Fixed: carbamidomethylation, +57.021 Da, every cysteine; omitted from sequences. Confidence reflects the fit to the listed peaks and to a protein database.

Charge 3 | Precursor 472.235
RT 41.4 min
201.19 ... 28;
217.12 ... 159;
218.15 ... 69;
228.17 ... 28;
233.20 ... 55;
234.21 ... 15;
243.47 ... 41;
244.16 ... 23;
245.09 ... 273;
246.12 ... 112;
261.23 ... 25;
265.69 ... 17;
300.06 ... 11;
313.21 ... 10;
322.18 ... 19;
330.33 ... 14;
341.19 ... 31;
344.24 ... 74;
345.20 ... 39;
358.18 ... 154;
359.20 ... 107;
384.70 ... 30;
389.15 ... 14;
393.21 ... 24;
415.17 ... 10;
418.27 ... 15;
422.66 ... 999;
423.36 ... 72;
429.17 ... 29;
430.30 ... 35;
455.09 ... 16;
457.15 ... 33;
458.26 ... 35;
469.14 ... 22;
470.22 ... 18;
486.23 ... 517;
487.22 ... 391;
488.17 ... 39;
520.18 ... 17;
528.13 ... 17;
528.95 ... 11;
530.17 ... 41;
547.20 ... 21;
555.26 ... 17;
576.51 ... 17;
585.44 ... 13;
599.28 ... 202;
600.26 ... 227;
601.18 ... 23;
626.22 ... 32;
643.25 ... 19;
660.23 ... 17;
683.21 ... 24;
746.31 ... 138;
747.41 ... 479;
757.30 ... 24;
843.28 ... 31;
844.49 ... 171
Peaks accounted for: {"201.19": "a2", "358.18": "y8^3", "393.21": "y3", "530.17": "y4", "547.20": "b9^2"}
Leading candidate: EVNQDWLHAFR
Conf.: probable, 90%
Competing matches: none found
Calculated mass: 1413.6789 Da; Bond coverage: 4 of 10; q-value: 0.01; Protein match: Glycine oxidase (thiO, O31616); Location: 350-360; Taxon: Bacillus subtilis; Measured neutral mass: 1413.683 Da; Order not fixed by the main ion series: E1-N3, Q4-L7, F10-R11

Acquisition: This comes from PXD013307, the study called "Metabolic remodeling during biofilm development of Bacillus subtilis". In terms of species, the sample is from Bacillus subtilis subsp. subtilis NCIB 3610 = ATCC 6051 = DSM 10. Sample details: strain: NCIB 3610; material: pellicle biofilm cells; time: 28 h. Digest: trypsin. Which fragmentation method? HCD. Fragment masses are of low resolution, good to about 0.5 m/z.